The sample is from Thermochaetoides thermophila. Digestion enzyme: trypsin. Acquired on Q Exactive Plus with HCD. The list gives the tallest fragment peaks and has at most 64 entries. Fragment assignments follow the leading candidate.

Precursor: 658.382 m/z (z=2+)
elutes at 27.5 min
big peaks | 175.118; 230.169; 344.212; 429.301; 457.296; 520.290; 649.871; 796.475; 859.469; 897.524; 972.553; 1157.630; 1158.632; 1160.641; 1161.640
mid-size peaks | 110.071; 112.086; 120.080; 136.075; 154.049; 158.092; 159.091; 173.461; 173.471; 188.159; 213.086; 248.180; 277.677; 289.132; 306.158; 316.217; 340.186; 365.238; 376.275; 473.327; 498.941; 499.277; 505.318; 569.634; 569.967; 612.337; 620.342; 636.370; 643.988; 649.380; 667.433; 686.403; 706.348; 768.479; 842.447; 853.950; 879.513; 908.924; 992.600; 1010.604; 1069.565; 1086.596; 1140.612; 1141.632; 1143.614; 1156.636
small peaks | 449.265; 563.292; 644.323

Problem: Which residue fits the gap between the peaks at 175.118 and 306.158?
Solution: Spacing 131.040 -> methionine (M), residue mass 131.040.

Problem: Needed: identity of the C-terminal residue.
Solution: That is arginine (R).

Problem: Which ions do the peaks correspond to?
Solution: immonium R-NH3 112.086, y1-NH3 158.092, y1 175.118, tag ion 230.169, y2-NH3 289.132, y2 306.158, a1 316.217, int PLE 340.186, b1 344.212, a2 429.301, b2 457.296, y4 520.290, precursor-H2O 2+ 649.380, precursor-NH3 2+ 649.871, b4 667.433, a5 768.479, b5 796.475, y7-NH3 842.447, y7 859.469, b6-H2O 879.513, b6 897.524, y8 972.553, b7-H2O 992.600, b7 1010.604

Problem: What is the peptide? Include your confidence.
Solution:
1) [TMT6plex]-NLPLETIMR: 99%

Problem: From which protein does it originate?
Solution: Carboxylic ester hydrolase (CTHT_0002330, G0RZB1, Chaetomium thermophilum), residues 282 to 290.

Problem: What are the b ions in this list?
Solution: b1, b2, b4, b5, b6 and b7.

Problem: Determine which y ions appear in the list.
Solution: y1, y2, y4, y7 and y8.

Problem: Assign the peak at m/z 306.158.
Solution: m/z 306.158: y2, the last 2 residues (MR), charge 1+.